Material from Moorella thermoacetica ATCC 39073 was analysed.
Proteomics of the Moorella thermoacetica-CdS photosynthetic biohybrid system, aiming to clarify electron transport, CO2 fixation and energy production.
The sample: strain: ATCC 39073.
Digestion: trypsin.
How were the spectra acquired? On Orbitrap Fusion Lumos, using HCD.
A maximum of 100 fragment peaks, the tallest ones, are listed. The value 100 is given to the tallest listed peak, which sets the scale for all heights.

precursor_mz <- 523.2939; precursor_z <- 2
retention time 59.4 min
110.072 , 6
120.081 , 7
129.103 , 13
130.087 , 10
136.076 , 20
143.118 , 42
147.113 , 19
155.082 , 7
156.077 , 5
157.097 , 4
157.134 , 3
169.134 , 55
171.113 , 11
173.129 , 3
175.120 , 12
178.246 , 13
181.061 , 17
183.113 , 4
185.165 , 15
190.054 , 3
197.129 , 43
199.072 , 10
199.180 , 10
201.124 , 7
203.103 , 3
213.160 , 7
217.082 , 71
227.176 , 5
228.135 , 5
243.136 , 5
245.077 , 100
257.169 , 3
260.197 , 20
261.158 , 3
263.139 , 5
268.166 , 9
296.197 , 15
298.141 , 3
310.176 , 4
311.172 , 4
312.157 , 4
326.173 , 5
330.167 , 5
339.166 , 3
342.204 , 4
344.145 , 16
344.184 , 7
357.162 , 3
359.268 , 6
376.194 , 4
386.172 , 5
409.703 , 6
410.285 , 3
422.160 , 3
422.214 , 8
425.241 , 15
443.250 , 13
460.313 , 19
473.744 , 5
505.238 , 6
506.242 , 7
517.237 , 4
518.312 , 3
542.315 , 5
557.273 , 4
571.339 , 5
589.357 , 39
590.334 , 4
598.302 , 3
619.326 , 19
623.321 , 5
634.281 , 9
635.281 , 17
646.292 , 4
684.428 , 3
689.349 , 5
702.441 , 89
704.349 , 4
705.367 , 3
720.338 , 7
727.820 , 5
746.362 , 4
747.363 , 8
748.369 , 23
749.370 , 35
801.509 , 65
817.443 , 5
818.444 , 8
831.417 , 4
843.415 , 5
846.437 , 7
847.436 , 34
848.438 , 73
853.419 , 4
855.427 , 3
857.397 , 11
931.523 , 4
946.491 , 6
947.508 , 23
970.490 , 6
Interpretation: DEVLETVIK
Confidence: high
Modified residues: none
Theoretical neutral mass: 1044.5703 Da
Intensity explained: 39%
Observed mass: 1044.573 Da
Stretches of unproven order: D1-E2
Fragment assignments:
- 129.10: y1-H2O
- 130.09: y1-NH3
- 147.11: y1
- 217.08: a2
- 245.08: b2
- 260.20: y2
- 312.16: internal ETV-H2O
- 326.17: internal LET-H2O
- 330.17: internal ETV
- 342.20: internal EVL
- 344.15: b3
- 344.18: internal LET
- 359.27: y3
- 443.25: internal VLET
- 460.31: y4
- 589.36: y5
- 684.43: y6-H2O
- 702.44: y6
- 801.51: y7